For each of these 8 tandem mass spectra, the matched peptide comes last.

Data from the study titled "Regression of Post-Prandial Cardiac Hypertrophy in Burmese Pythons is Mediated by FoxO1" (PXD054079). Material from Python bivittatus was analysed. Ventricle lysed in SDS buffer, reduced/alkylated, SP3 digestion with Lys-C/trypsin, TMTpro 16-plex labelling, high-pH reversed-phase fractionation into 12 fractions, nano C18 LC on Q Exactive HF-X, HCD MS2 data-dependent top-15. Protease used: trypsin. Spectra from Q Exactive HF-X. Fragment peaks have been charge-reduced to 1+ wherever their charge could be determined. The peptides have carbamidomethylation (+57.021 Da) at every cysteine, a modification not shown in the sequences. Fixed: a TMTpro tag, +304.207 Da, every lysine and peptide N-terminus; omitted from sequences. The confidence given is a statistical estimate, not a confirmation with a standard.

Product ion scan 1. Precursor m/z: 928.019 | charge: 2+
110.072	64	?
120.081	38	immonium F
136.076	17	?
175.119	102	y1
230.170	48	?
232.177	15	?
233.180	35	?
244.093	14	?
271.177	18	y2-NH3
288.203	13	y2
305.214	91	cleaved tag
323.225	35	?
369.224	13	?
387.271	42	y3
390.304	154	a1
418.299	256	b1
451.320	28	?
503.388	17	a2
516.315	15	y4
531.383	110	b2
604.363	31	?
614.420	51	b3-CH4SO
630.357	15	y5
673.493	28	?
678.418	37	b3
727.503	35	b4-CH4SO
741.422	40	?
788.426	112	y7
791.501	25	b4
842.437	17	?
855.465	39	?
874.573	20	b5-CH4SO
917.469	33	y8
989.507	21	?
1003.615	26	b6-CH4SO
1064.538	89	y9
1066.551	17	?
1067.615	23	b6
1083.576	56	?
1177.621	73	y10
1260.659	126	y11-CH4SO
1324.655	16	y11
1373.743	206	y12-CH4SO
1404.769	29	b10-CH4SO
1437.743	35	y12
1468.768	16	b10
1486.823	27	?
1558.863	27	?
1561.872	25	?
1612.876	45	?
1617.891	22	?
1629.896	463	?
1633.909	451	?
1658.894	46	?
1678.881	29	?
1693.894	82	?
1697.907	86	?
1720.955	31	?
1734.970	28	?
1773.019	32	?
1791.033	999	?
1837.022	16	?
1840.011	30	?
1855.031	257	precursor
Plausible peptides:
  ILM(+15.99)IFEGTNEVLR: confident, 99%
Organism: Python bivittatus
Measured neutral mass: 1854.023 Da

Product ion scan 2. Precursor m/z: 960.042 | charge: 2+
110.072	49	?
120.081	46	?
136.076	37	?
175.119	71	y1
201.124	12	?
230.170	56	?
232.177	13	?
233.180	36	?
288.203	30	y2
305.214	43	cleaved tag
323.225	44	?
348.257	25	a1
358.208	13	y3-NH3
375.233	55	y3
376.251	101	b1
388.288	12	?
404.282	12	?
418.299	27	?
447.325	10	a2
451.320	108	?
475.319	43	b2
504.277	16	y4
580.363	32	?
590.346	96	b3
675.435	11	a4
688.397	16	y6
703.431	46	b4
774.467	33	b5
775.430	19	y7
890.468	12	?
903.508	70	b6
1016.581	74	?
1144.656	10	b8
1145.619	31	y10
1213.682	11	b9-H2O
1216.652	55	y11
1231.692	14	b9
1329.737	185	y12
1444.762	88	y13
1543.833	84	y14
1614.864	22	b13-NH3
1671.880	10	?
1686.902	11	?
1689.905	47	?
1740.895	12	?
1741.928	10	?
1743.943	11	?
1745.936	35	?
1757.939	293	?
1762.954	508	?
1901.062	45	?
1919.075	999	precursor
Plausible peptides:
  AVDLAELQSAIESIR: confident, 99%
Organism: Python bivittatus
Measured neutral mass: 1918.069 Da

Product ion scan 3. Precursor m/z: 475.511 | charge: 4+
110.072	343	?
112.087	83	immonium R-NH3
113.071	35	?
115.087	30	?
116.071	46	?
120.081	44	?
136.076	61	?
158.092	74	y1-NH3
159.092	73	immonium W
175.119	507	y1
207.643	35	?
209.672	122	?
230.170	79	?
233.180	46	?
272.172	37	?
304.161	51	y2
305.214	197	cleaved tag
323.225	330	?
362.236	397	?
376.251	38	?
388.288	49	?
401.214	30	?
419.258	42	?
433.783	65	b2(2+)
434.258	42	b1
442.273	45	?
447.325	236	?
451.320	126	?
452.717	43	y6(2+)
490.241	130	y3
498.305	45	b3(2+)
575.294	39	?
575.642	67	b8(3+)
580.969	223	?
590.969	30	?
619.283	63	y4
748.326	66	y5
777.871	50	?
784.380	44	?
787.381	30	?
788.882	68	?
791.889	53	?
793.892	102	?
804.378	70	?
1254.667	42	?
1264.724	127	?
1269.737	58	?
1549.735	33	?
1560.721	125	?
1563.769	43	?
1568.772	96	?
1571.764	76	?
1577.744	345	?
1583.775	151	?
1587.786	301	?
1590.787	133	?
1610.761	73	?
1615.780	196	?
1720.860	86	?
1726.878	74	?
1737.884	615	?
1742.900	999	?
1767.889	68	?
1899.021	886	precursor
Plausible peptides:
  EKEREEWER: probable, 90%
Organism: Python bivittatus
Measured neutral mass: 1898.015 Da

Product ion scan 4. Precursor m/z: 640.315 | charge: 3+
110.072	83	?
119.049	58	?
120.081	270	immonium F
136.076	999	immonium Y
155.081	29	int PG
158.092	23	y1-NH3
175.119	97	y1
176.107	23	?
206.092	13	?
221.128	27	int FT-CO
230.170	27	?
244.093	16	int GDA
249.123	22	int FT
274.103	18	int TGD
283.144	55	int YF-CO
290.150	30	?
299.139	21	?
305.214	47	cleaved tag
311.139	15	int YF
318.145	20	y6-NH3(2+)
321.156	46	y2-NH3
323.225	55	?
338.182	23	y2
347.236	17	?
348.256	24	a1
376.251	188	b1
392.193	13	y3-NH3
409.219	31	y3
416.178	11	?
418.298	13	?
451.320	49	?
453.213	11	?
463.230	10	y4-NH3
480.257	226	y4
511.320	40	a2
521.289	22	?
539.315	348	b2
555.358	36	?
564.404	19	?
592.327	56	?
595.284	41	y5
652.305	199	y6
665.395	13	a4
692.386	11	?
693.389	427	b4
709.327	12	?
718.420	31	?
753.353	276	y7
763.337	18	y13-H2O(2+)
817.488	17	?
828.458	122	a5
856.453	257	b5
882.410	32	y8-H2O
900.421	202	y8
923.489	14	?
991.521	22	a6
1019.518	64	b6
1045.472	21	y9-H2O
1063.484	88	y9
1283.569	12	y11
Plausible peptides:
  AYPGYYFTGDAAYR: confident, 99%
Organism: Python bivittatus
Measured neutral mass: 1917.923 Da

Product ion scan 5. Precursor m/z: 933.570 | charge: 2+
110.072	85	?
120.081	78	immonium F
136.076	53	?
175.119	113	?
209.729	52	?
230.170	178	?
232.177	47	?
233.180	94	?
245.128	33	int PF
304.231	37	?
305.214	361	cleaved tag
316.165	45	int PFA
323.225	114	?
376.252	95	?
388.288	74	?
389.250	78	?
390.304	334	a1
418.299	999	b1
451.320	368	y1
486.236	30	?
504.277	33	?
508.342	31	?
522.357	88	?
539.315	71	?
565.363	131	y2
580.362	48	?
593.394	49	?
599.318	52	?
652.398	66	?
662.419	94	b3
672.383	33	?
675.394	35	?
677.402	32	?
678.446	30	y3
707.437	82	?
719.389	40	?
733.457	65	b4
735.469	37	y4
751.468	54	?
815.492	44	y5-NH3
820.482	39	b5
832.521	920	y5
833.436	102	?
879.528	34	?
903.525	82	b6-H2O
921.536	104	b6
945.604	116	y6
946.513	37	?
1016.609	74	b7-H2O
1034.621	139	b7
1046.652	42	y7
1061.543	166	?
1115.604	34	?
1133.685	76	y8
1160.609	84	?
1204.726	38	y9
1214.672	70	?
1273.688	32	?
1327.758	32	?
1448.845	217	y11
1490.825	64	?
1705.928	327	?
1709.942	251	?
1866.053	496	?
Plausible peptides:
  LPFASTLPGLNK: confident, 99%
Organism: Python bivittatus
Measured neutral mass: 1865.125 Da

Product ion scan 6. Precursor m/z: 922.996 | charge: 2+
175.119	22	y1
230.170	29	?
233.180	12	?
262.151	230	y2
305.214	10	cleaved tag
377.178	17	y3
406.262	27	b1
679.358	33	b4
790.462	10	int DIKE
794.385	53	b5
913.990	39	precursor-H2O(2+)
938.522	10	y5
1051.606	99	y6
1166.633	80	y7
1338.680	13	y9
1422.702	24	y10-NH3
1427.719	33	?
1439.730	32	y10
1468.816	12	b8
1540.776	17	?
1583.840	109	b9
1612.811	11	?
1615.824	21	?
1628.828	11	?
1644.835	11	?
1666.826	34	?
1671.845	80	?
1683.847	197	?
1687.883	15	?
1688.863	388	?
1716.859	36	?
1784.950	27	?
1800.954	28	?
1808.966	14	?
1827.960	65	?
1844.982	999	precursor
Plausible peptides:
  TTGDDIKEDSR: confident, 99%
Organism: Python bivittatus
Measured neutral mass: 1843.977 Da

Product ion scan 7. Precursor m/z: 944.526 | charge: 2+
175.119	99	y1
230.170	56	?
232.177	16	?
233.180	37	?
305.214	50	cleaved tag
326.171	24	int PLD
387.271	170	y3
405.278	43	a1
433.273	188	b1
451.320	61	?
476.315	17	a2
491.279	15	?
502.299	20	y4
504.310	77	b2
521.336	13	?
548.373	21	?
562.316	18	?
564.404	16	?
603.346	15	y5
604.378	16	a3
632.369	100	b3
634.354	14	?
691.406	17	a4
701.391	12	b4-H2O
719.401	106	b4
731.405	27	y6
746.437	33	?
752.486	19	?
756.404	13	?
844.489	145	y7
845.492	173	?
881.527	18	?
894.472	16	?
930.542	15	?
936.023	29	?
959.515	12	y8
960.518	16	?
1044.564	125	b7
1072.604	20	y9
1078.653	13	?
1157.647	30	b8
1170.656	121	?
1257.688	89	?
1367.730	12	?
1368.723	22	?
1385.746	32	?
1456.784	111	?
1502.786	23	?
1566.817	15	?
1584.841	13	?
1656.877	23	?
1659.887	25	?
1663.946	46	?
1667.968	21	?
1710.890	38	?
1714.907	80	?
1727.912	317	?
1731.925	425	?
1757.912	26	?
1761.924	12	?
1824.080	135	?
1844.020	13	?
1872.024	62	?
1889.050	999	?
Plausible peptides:
  QAQSPLDIQTDLVR: confident, 99%
Organism: Python bivittatus
Measured neutral mass: 1887.037 Da

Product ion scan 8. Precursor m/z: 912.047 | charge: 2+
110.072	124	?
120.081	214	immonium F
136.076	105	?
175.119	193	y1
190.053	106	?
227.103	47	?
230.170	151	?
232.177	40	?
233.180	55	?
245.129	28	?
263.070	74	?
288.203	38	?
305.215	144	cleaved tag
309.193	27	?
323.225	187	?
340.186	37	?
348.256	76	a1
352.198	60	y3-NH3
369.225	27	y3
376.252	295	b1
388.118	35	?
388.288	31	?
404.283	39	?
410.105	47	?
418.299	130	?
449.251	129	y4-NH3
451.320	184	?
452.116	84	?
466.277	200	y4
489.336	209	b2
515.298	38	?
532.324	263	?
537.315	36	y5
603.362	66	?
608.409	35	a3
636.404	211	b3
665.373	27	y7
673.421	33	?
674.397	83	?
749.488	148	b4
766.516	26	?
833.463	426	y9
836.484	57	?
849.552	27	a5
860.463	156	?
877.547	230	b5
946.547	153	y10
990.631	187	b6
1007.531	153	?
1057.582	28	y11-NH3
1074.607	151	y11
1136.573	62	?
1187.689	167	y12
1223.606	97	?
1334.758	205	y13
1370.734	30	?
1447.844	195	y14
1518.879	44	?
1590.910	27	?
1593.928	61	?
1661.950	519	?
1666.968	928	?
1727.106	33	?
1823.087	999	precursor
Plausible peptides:
  ALFLQLPAGAAPPPR: confident, 99%
Organism: Python bivittatus
Measured neutral mass: 1822.079 Da